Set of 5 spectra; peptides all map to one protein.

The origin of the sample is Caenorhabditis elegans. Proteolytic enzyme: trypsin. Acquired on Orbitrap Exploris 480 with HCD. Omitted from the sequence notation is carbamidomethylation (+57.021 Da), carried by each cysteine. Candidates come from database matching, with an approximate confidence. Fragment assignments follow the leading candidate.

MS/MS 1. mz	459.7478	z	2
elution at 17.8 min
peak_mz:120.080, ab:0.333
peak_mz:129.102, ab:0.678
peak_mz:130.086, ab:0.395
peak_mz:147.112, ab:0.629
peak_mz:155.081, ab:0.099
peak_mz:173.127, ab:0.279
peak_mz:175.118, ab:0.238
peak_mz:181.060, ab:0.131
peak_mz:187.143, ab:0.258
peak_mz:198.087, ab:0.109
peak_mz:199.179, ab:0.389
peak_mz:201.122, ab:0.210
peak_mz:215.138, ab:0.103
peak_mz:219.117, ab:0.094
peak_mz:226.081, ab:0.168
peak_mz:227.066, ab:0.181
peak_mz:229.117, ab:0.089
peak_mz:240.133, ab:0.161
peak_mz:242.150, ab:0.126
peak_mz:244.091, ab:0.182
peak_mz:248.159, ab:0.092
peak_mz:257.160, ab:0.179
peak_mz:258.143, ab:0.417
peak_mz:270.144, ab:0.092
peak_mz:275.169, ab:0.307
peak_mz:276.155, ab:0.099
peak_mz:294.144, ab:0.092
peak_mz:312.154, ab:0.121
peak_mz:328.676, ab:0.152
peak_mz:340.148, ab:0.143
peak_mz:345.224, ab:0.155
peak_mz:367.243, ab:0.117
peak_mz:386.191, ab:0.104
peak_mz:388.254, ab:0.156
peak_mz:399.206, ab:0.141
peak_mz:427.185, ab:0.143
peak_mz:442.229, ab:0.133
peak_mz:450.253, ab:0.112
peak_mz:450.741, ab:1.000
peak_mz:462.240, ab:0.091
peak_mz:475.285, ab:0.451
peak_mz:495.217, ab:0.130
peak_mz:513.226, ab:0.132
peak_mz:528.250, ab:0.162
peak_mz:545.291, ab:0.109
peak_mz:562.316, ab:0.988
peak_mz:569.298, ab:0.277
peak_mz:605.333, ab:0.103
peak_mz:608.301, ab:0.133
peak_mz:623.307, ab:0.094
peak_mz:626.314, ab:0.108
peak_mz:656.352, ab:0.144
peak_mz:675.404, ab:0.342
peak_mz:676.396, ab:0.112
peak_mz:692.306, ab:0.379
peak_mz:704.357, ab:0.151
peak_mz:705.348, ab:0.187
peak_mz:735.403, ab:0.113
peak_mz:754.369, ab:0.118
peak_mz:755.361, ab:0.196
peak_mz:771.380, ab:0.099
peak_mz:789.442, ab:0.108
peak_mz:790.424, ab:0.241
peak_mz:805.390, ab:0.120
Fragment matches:
147.112	y1+ +K
275.169	y2+ +Q
388.254	y3+ +L
475.285	y4+ +S
562.316	y5+ +S
675.404	y6+ +L
790.424	y7+ +D
244.091	b2+ +QD
129.102	y1-H2O+
130.086	y1-NH3+
257.160	y2-H2O+
258.143	y2-NH3+
545.291	y5-NH3+
226.081	b2-H2O+
227.066	b2-NH3+
340.148	b3-NH3+
427.185	b4-NH3+
513.226	b5-H2O+
626.314	b6-H2O+
754.369	b7-H2O+
450.741	precursor-H2O++
173.127	int LS-CO
201.122	int LS
229.117	int DL
242.150	int LQ
Match: QDLSSLQK, secure, 99%

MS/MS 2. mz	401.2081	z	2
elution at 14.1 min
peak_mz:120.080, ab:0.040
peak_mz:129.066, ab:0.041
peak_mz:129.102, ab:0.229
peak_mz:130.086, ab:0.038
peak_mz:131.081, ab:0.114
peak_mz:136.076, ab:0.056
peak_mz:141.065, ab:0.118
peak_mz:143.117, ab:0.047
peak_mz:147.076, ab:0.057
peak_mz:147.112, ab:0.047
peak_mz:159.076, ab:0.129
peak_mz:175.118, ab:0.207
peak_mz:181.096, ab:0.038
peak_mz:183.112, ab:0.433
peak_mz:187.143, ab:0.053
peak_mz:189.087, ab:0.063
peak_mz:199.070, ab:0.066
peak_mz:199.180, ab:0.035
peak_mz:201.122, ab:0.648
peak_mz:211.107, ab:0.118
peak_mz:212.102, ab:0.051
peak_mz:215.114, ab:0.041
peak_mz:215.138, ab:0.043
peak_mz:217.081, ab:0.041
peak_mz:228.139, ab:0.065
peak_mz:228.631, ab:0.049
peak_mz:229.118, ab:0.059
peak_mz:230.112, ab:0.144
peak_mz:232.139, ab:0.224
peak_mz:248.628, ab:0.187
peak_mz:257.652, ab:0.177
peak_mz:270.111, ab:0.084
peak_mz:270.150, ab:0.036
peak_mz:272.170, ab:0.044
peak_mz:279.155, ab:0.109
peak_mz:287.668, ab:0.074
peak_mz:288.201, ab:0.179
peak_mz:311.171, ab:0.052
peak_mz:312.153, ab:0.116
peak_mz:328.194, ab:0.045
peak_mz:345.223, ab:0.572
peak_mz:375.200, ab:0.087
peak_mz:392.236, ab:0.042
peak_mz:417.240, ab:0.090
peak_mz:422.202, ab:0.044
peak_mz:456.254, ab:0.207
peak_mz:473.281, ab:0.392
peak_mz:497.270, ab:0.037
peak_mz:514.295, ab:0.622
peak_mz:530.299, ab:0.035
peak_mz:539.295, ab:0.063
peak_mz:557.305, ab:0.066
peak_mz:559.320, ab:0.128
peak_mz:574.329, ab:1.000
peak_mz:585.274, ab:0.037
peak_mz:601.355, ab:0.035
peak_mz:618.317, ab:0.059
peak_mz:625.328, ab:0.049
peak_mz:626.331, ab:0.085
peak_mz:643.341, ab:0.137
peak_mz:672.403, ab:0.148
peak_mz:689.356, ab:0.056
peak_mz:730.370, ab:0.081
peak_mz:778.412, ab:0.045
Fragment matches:
175.118	y1+ +R
288.201	y2+ +L
417.240	y3+ +E
514.295	y4+ +P
257.652	y4++
643.341	y5+ +E
730.370	y6+ +S
159.076	b2+ +AS
497.270	y4-NH3+
625.328	y5-H2O+
141.065	b2-H2O+
270.111	b3-H2O+
131.081	a2+
Match: ASEPELR, secure, 99%

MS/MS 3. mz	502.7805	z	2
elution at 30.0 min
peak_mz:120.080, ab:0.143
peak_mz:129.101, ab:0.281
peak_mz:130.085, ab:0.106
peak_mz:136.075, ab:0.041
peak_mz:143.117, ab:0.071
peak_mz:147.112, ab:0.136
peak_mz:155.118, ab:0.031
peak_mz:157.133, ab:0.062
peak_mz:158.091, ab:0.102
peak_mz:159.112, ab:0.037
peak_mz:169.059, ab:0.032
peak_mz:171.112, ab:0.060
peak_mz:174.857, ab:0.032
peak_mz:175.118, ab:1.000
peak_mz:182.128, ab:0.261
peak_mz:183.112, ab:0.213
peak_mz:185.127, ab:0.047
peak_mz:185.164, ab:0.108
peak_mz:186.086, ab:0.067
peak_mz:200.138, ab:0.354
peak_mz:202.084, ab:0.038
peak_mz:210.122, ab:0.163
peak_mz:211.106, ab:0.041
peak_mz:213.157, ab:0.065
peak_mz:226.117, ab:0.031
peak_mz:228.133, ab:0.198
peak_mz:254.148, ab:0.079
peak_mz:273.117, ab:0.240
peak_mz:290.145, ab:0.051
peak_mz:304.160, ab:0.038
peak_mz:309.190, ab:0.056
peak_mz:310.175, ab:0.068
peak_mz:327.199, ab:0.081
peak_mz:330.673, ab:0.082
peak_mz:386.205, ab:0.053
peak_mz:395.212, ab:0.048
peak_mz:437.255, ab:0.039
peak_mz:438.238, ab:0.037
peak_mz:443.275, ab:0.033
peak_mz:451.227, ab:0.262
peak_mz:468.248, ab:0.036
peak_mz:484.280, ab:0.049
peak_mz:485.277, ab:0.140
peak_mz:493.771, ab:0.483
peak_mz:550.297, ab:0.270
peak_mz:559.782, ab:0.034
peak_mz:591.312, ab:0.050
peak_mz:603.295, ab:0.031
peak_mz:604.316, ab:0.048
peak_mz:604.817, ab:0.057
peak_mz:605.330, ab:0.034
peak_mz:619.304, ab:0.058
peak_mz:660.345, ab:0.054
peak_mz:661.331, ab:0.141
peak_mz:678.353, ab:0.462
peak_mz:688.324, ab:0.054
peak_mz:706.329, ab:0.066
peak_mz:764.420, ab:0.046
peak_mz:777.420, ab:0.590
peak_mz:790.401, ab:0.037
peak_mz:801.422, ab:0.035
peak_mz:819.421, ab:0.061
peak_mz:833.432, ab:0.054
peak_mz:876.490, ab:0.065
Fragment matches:
175.118	y1+ +R
304.160	y2+ +E
451.227	y3+ +F
550.297	y4+ +V
678.353	y5+ +Q
777.420	y6+ +V
876.490	y7+ +V
228.133	b2+ +QV
327.199	b3+ +V
158.091	y1-NH3+
660.345	y5-H2O+
661.331	y5-NH3+
330.673	y5-H2O++
210.122	b2-H2O+
211.106	b2-NH3+
309.190	b3-H2O+
310.175	b3-NH3+
200.138	a2+
493.771	precursor-H2O++
120.080	imm F
Match: QVVQVFER, secure, 99%

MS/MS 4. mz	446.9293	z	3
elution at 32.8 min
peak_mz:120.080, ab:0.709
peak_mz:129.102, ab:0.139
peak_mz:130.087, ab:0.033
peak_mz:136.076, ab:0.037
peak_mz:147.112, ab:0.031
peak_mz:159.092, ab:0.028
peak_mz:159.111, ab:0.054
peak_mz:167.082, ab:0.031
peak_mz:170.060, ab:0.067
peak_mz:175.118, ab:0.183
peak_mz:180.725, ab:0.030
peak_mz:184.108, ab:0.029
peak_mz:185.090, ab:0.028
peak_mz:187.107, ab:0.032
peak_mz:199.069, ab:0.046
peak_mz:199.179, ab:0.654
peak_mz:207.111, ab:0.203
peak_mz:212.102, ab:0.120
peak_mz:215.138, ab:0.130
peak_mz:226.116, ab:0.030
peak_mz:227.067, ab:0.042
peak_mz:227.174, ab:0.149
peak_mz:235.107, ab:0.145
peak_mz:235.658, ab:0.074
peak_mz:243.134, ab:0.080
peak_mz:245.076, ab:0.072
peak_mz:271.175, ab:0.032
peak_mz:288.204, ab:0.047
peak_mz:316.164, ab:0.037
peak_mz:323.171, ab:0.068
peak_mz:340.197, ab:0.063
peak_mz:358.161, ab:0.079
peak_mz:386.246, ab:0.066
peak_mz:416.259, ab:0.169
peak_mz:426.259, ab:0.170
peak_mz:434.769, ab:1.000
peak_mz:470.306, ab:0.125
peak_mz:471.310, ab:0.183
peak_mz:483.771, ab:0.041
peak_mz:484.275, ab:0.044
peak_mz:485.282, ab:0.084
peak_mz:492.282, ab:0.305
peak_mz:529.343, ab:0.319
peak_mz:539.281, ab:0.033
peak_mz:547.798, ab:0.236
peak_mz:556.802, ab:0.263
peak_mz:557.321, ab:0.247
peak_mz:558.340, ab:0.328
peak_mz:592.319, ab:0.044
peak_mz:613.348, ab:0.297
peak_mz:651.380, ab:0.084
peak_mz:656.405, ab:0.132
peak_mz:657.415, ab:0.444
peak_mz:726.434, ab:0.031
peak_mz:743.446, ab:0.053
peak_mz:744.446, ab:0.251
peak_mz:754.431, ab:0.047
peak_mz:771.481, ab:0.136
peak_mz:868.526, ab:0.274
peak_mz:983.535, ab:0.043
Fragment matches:
175.118	y1+ +R
288.204	y2+ +L
416.259	y3+ +Q
529.343	y4+ +L
771.481	y6+ +NK
386.246	y6++
868.526	y7+ +P
434.769	y7++
492.282	y8++ +D
556.802	y9++ +E
613.348	y10++ +L
227.174	b2+ +LL
271.175	y2-NH3+
426.259	y7-NH3++
483.771	y8-NH3++
547.798	y9-H2O++
199.179	a2+
184.108	int PN-CO
212.102	int PN
215.138	int LE-CO
227.067	int ED-H2O
243.134	int LE
245.076	int ED
340.197	int PNK
358.161	int LED
484.275	y8-NH3++ iso1
Match: LLEDPNKLQLR, secure, 99%

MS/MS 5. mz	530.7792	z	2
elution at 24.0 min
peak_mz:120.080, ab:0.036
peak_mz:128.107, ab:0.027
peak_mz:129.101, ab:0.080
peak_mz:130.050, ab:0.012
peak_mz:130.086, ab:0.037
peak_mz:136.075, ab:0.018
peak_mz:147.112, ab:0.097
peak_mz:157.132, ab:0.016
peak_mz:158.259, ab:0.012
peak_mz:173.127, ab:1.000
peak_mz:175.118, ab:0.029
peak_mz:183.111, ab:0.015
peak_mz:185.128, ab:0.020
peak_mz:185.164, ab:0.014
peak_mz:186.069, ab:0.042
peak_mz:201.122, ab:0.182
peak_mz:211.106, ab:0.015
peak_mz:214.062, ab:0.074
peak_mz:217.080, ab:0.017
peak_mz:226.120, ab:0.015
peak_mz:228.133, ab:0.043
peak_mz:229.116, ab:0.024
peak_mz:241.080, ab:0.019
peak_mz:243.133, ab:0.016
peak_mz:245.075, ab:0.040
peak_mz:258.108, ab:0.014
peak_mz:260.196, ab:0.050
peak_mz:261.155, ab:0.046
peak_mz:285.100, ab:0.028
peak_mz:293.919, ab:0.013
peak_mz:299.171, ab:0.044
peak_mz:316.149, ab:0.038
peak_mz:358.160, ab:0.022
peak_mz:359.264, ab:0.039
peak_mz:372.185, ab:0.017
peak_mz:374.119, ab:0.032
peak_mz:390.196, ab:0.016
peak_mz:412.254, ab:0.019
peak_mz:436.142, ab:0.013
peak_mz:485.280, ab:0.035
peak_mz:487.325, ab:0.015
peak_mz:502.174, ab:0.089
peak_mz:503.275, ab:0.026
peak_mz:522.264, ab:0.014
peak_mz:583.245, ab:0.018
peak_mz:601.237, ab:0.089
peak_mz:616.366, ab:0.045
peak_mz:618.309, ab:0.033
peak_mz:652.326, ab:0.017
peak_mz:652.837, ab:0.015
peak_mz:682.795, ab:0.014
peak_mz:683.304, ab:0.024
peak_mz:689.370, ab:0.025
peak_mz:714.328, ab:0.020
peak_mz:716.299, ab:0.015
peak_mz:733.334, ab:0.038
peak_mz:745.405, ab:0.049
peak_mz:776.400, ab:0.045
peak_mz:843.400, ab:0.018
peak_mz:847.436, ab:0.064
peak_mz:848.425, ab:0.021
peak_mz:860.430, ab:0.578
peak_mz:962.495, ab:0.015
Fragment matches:
147.112	y1+ +K
260.196	y2+ +I
359.264	y3+ +V
487.325	y4+ +Q
616.366	y5+ +E
745.405	y6+ +E
860.430	y7+ +D
201.122	b2+ +SI
316.149	b3+ +D
129.101	y1-H2O+
130.086	y1-NH3+
843.400	y7-NH3+
183.111	b2-H2O+
173.127	a2+
522.264	precursor-NH3++
217.080	int DE-CO
228.133	int QV
229.116	int ID
245.075	int DE
258.108	int EQ
358.160	int IDE
374.119	int DEE
502.174	int DEEQ
Match: SIDEEQVIK, secure, 99%

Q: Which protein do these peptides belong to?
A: RAD50-interacting protein 1 (CELE_Y49E10.21, E1B6W2).

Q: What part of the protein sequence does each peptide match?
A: ASEPELR (25-31), QDLSSLQK (32-39), QVVQVFER (96-103), LLEDPNKLQLR (141-151), SIDEEQVIK (637-645).

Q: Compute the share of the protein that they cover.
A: Covered residues: 43/683 (6%).